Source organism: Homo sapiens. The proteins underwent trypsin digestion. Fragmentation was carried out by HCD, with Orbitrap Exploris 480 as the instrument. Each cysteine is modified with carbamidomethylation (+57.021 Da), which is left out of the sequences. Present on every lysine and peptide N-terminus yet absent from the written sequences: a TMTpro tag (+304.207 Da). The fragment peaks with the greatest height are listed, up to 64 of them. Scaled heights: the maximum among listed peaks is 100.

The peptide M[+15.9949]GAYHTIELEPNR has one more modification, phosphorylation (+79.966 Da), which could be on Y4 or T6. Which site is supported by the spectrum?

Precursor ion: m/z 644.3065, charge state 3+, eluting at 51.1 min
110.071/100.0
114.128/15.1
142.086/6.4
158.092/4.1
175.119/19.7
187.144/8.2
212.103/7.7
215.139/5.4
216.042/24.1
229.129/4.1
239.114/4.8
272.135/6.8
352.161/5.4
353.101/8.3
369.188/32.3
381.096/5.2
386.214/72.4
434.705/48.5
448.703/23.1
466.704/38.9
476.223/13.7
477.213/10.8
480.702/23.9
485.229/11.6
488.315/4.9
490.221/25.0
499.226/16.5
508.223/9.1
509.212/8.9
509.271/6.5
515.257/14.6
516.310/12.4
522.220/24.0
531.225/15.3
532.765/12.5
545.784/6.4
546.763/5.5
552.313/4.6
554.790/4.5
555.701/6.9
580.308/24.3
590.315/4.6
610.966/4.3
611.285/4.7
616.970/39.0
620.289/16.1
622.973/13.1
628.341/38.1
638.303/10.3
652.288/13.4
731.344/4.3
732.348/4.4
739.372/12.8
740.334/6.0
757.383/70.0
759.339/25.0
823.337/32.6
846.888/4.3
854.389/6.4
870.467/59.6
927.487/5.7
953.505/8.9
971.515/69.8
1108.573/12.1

Result: site Y4, M[+15.9949]GAY[+79.9663]HTIELEPNR. ion(s): b5²⁺ at 480.702, b4 at 823.337 and y8 at 971.515 | fits: Y4 | does not fit: T6.

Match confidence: secure, 99%
Matched peaks:
m/z 110.071: Imm-H
m/z 158.092: y1-NH3
m/z 175.119: y1
m/z 187.144: int(TI-CO)
m/z 212.103: int(PN)
m/z 215.139: int(TI)
m/z 216.042: Imm-Y(ph)
m/z 239.114: int(HT)
m/z 272.135: y2-NH3
m/z 353.101: int(Y[+79.9663]H-CO)
m/z 369.188: y3-NH3
m/z 381.096: int(Y[+79.9663]H)
m/z 386.214: y3
m/z 480.702: b5²⁺
m/z 509.271: b2
m/z 515.257: y4
m/z 516.310: b3-CH4SO
m/z 522.220: b6-H2O²⁺
m/z 531.225: b6²⁺
m/z 545.784: y9-H2O²⁺
m/z 552.313: a3
m/z 554.790: y9²⁺
m/z 580.308: b3
m/z 622.973: prec-CH4SO³⁺
m/z 628.341: y5
m/z 638.303: prec-H2O³⁺
m/z 652.288: b8²⁺
m/z 739.372: y6-H2O
m/z 740.334: y12²⁺
m/z 757.383: y6
m/z 759.339: b4-CH4SO
m/z 823.337: b4
m/z 870.467: y7
m/z 953.505: y8-H2O
m/z 971.515: y8
m/z 1108.573: y9